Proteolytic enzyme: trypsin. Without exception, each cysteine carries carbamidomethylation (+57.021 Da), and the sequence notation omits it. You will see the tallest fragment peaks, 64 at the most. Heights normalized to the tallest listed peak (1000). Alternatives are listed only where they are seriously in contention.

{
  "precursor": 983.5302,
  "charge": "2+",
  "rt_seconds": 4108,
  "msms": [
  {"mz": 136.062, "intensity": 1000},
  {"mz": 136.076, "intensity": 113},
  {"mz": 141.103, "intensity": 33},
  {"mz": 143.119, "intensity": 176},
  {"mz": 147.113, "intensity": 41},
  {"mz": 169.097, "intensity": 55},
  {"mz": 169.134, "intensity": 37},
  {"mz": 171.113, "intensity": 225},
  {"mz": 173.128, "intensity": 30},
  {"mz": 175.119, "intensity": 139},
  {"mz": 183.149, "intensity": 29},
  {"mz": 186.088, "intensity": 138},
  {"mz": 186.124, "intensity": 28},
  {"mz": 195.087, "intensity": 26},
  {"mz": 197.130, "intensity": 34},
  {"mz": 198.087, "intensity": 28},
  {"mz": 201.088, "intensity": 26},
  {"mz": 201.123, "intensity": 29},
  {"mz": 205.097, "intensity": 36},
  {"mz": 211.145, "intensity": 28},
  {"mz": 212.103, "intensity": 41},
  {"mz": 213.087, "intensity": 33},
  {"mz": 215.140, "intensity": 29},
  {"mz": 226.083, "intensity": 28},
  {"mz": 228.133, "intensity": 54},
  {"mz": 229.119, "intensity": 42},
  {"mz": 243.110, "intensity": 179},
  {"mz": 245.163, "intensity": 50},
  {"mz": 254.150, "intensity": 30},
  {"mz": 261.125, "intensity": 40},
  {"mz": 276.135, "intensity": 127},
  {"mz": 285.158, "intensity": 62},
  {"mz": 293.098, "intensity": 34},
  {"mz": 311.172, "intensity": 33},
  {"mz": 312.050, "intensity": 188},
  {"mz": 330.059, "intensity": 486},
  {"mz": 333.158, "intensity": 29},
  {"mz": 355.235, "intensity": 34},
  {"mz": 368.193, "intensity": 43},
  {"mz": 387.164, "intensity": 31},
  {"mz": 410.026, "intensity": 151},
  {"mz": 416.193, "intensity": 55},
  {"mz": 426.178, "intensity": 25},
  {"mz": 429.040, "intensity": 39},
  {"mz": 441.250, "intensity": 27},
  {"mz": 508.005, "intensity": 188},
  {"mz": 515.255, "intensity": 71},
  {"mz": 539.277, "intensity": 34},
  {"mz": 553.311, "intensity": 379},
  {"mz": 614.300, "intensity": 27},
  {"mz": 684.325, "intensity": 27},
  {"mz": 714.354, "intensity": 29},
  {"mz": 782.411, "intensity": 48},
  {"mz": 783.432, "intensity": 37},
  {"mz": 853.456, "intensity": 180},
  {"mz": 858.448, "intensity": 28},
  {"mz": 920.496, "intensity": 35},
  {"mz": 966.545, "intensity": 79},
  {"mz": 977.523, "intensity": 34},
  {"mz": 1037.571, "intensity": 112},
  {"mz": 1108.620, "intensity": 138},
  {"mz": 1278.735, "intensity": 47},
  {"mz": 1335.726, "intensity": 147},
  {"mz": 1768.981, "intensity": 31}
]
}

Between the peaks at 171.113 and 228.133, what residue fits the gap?
Gap 57.020: glycine (G), residue mass 57.021.

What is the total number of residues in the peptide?
21 residues.

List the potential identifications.
AVGQGFAGGLAALATQHGINI - firm

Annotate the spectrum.
y5 at 553.311; y7 at 782.411; y8 at 853.456; y9 at 966.545; y10 at 1037.571; y11 at 1108.620; y13 at 1278.735; y14 at 1335.726; b2 at 171.113; b3 at 228.133; b10 at 858.448; y2-NH3 at 229.119; b7-NH3 at 614.300; a2 at 143.119; AGG internal at 186.088; GQG internal at 243.110; GFA internal at 276.135; VGQ internal at 285.158; QGF internal at 333.158

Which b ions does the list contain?
b2, b3 and b10.